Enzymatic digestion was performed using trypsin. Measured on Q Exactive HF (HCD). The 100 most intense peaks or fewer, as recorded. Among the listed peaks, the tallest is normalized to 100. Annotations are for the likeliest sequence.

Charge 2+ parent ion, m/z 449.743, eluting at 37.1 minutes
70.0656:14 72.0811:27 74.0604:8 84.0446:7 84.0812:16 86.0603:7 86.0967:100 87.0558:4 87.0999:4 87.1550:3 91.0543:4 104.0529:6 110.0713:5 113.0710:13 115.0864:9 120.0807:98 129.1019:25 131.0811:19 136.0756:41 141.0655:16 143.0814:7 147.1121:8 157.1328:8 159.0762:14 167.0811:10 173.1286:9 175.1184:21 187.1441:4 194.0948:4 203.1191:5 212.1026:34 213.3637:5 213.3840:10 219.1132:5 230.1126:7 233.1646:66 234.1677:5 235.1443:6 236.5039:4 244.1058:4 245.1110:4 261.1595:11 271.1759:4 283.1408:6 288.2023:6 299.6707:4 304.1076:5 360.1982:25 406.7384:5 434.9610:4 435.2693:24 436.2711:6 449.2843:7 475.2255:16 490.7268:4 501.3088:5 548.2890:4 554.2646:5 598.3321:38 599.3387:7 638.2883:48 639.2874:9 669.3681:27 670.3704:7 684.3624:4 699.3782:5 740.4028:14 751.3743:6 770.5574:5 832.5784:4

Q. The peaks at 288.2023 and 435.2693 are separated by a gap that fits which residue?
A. Taking the difference yields 147.0670, in agreement with phenylalanine (F), residue mass 147.0684.

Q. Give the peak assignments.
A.
74.0604,imm(T)
86.0967,imm(L/I)
87.0999,imm(L/I) 13C
115.0864,int(AA-28)
120.0807,imm(F)
131.0811,a2
136.0756,imm(Y)
141.0655,b2-18
143.0814,int(AA)
159.0762,b2
175.1184,y1
212.1026,b3-18
230.1126,b3
271.1759,y2-17
283.1408,b4-18
288.2023,y2
299.6707,y4^2
435.2693,y3
436.2711,y3 13C
598.3321,y4
599.3387,y4 13C
669.3681,y5
670.3704,y5 13C
740.4028,y6

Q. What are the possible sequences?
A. GTAAYFIR (99%)
Another precursor seems to contribute: FLYDANR (2+), giving b2 261.1595, y3 360.1982, y4 475.2255, y5 638.2883, y6 751.3743